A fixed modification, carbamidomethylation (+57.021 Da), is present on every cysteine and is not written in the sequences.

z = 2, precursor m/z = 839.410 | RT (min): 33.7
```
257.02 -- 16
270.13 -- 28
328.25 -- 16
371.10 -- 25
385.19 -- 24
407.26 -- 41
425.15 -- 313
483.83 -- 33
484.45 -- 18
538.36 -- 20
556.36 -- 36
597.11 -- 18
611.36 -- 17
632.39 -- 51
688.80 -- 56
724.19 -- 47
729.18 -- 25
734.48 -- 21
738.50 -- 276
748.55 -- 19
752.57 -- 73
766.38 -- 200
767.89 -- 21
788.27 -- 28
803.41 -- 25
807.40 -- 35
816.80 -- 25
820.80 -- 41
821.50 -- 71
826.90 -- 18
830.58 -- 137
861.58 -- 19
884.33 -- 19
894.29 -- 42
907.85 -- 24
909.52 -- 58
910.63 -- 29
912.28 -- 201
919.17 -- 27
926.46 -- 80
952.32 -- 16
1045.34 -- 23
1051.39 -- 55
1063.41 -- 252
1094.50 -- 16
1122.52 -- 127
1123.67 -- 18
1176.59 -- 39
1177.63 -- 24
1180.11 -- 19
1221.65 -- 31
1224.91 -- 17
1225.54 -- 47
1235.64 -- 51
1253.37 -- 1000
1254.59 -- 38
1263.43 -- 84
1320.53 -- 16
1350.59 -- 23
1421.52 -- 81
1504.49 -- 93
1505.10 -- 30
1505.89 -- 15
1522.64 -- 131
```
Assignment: SDVISLHCPLMPATH (0.99)
PTMs: only the fixed ones
Formula: C72H116N20O22S2
Intensity explained: 77%
Cleavages seen: 12 of 14
Taxon: Anaerotignum neopropionicum
Cleavage: one end was not made by the enzyme
Fragment annotation: 257.02 [y2+] | 407.26 [y4-H2O+] | 425.15 [y4+] | 556.36 [y5+] | 632.39 [y11++] | 688.80 [y12++] | 734.48 [b7-H2O+] | 738.50 [y13++] | 766.38 [y7+] | 830.58 [prec-H2O++] | 894.29 [b8-H2O+] | 912.28 [b8+] | 926.46 [y8+] | 1045.34 [y9-H2O+] | 1063.41 [y9+] | 1122.52 [b10+] | 1123.67 [b10+ M+1] | 1176.59 [y10+] | 1177.63 [y10+ M+1] | 1225.54 [a11+] | 1235.64 [b11-H2O+] | 1253.37 [b11+] | 1263.43 [y11+] | 1350.59 [b12+] | 1421.52 [b13+] | 1504.49 [b14-H2O+] | 1522.64 [b14+]

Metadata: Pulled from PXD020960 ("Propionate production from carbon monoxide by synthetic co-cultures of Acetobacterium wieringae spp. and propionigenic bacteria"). Species listed for the study: Acetobacterium wieringae and Anaerotignum neopropionicum DSM 3847. Sample details: strain: Acetobacterium wieringae strain JM + Anaerotignum neopropionicum DSM 3847; material: cell pellet; treatment: carbon monoxide with 20 mM acetate; medium: basal medium with 1 mM formate, 0.1 g/L yeast extract, 20 mM acetate, CO/N2/CO2 (50:30:20) headspace; time: day 15; extract: SDS lysate, in-gel trypsin digest; fraction: gel slice 3. The enzyme used for digestion was trypsin. Instrument used: LTQ Orbitrap. Fragmentation used: CID. Low-resolution MS/MS; allow 0.5 m/z on fragment masses.